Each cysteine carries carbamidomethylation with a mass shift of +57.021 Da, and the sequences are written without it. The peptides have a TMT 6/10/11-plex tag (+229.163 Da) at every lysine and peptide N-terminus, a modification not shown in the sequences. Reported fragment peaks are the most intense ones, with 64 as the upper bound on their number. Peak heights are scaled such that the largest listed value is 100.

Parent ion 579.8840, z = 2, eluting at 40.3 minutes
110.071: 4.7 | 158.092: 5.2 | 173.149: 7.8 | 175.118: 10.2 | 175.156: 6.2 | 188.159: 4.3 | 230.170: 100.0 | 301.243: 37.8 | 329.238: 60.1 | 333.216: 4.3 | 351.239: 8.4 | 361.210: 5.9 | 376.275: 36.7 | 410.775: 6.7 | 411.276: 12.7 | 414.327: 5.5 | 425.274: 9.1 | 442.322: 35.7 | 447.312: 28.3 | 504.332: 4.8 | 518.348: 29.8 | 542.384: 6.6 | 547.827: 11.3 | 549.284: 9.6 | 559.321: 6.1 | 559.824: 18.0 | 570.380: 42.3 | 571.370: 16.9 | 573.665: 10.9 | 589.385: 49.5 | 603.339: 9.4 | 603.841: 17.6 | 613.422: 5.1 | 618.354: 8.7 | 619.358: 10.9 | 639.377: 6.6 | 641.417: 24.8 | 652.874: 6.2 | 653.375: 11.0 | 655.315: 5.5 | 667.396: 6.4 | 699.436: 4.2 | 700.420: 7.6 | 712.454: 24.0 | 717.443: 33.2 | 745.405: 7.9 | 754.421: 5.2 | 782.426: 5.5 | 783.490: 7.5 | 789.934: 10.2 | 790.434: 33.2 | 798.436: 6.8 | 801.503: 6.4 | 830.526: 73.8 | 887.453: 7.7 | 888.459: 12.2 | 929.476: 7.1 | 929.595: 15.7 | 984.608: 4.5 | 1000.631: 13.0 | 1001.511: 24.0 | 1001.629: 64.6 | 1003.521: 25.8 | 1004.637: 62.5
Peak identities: [(376.275, "y(1) +K"), (447.312, "y(2) +A"), (518.348, "y(3) +A"), (589.385, "y(4) +A"), (717.443, "y(5) +Q"), (830.526, "y(6) +L"), (329.238, "b(1) +V"), (442.322, "b(2) +L"), (570.380, "b(3) +Q"), (641.417, "b(4) +A"), (712.454, "b(5) +A"), (783.490, "b(6) +A"), (700.420, "y(5)-NH3"), (301.243, "a(1)"), (414.327, "a(2)"), (542.384, "a(3)"), (613.422, "a(4)"), (571.370, "prec-NH3++"), (230.170, "tag ion")]
ID: VLQAAAK
Assignment confidence: 99%
PTMs: only the fixed ones; Error: -0.3 ppm; Backbone bonds with an ion: 6 of 6; From protein: V-type proton ATPase subunit a (ATP6V0A1, A0ABI7X4V1)

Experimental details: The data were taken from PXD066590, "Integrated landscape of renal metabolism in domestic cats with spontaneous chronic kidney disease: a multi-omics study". The sample analysed here came from Felis catus. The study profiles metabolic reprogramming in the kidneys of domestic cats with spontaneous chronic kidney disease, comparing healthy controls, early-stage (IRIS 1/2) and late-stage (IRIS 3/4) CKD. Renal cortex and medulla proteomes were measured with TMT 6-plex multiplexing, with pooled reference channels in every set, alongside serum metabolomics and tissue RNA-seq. Sample conditions: material: kidney cortex. Peptides were generated by digestion with trypsin. Data were collected on Orbitrap Fusion Lumos.